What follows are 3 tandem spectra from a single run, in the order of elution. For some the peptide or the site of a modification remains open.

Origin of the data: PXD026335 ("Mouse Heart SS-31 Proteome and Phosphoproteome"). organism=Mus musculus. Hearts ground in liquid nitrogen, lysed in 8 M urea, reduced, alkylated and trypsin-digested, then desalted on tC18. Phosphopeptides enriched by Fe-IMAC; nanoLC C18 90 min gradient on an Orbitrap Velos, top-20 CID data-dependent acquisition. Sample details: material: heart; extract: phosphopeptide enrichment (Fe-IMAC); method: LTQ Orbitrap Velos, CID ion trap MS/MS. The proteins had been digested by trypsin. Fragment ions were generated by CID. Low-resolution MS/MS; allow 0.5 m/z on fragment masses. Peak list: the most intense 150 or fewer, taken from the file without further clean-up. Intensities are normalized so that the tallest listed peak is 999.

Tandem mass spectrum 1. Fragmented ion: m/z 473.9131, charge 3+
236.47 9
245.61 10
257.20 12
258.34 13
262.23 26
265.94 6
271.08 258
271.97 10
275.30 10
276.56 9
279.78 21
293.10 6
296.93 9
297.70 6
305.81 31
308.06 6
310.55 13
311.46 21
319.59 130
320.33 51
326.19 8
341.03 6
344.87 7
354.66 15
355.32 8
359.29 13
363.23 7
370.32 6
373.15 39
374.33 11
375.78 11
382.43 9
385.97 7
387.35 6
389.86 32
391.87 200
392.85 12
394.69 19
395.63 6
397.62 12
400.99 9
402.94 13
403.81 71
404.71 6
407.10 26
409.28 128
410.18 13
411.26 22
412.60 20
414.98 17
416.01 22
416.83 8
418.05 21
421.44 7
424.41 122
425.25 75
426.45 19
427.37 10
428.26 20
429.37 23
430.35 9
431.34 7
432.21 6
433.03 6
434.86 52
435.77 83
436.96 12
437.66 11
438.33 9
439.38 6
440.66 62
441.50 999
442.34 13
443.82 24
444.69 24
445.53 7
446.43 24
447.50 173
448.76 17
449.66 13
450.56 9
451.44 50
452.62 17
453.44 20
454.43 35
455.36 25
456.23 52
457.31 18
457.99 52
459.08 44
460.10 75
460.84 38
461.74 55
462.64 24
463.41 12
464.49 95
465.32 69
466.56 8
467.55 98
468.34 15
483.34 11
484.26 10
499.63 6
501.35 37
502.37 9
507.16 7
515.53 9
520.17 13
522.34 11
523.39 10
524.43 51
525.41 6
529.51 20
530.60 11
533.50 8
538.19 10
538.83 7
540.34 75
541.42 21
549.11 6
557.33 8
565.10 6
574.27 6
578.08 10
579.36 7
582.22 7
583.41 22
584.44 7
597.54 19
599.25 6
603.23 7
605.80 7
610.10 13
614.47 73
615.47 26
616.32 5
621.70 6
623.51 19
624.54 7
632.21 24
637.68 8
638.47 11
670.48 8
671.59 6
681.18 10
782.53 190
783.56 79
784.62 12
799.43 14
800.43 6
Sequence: RTGRS(+79.97)PALQPTR
Est. probability: 95%
Chemical formula: C55H99N22O20P | Share of listed intensity explained: 41% | Species: Mus musculus | Precursor neutral mass: 1418.717 Da | Order taken from the database: R1-S5, P6-L8, P10-R12
Explained peaks:
m/z 441.50: precursor-H3PO4+++
m/z 271.08: b5-H3PO4++
m/z 391.87: y7++
m/z 782.53: y7+
m/z 319.59: b5++ or b6-H3PO4++
m/z 783.56: y7+ 13C
m/z 540.34: b5-H3PO4+
m/z 373.15: y3+
m/z 501.35: y4+
m/z 411.26: b8-H3PO4++
m/z 541.42: b5-H3PO4+ 13C
m/z 374.33: y3+ 13C
m/z 502.37: y4+ 13C

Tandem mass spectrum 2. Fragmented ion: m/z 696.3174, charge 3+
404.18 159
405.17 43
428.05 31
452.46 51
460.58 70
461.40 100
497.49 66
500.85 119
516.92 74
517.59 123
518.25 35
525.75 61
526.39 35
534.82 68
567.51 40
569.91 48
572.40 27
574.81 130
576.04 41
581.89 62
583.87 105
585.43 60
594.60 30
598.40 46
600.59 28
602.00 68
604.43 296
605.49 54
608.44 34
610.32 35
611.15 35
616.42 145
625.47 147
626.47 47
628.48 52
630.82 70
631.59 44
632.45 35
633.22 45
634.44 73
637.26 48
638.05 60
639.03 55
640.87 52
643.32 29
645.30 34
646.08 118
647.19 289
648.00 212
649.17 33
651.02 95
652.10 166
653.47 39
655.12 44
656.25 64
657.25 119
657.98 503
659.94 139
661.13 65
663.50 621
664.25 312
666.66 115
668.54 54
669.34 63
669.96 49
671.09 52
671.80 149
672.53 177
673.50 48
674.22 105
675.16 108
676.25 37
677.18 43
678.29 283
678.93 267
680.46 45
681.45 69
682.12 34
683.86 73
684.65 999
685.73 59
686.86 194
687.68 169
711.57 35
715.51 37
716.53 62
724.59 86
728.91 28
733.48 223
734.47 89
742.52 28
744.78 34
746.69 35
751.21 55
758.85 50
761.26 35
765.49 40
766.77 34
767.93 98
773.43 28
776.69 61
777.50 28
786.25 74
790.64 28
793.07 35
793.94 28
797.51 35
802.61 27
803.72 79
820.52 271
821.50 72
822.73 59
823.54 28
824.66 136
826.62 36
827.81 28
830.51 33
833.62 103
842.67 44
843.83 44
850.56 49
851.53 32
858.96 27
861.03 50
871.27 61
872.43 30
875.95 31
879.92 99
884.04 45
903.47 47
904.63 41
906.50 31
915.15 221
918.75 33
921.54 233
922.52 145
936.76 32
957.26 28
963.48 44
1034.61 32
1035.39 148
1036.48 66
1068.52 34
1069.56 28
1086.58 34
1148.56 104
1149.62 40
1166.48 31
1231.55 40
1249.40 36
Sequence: EESARSS(+79.97)PELTSESLTQR
Est. probability: 75%
Also possible: EESARS(+79.97)SPELTSESLTQR (confidence 15%); EES(+79.97)ARSSPELTSESLTQR (confidence 5%)
The fragments leave the site open.
Species: Mus musculus | Precursor neutral mass: 2085.930 Da
Explained peaks (best match):
m/z 663.50: precursor-H3PO4+++
m/z 604.43: y5+
m/z 820.52: y7+
m/z 921.54: y8+
m/z 733.48: y6+
m/z 915.15: y16++
m/z 404.18: y3+
m/z 625.47: b11-H2O++
m/z 922.52: y8+ 13C
m/z 574.81: b10-H2O++
m/z 583.87: b10++
m/z 1148.56: b10-H2O+
m/z 833.62: b15-H2O++
m/z 461.40: y8++
m/z 734.47: y6+ 13C
m/z 821.50: y7+ 13C
m/z 534.82: b10-H3PO4++
m/z 605.49: y5+ 13C
m/z 405.17: y3+ 13C
m/z 1149.62: b10-H2O+ 13C
m/z 1068.52: b10-H3PO4+
m/z 1034.61: y9+
m/z 1166.48: b10+
m/z 1069.56: b10-H3PO4+ 13C

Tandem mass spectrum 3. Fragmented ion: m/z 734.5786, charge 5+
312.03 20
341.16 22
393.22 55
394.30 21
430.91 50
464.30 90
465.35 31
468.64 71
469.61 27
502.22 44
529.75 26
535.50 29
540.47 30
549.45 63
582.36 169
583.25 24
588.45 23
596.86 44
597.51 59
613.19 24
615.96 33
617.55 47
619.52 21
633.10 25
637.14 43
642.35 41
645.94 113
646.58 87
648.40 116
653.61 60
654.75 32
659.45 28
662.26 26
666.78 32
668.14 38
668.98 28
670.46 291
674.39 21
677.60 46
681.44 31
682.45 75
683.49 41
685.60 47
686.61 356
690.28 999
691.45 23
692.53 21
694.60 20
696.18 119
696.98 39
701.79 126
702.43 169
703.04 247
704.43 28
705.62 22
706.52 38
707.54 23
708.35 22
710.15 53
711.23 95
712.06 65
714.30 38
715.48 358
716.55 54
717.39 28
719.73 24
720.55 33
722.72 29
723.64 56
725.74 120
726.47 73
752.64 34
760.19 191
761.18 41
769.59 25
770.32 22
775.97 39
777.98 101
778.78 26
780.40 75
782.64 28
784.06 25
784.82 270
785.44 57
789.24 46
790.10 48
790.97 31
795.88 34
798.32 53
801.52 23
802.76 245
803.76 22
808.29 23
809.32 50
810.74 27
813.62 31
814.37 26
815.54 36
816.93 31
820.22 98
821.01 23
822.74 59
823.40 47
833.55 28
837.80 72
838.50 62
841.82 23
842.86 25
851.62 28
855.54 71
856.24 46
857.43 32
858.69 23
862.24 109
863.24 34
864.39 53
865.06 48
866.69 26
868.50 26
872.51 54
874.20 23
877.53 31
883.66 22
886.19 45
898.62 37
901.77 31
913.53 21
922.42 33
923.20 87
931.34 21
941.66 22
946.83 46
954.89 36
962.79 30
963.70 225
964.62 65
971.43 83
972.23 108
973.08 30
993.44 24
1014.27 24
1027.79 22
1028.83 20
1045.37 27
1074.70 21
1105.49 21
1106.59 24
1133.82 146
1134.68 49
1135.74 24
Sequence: (-17.03)-QLPAAAPDKTEVTGDHIPTPQDLPQRKPSLVAS(+79.97)K
Est. probability: 60%
Also possible: (-17.03)-QLPAAAPDKTEVTGDHIPTPQDLPQRKPS(+79.97)LVASK (confidence 40%)
The fragments leave the site open.
Species: Mus musculus | Precursor neutral mass: 3667.857 Da
Explained peaks (best match):
m/z 715.48: precursor-H3PO4^5
m/z 963.70: b19++ or b27+++
m/z 760.19: y13++
m/z 702.43: y12++
m/z 1133.82: b22++ or y21-H3PO4++
m/z 648.40: y17+++
m/z 645.94: y11++
m/z 464.30: b5+
m/z 971.43: y17++
m/z 393.22: b4+
m/z 465.35: b5+ 13C
m/z 394.30: b4+ 13C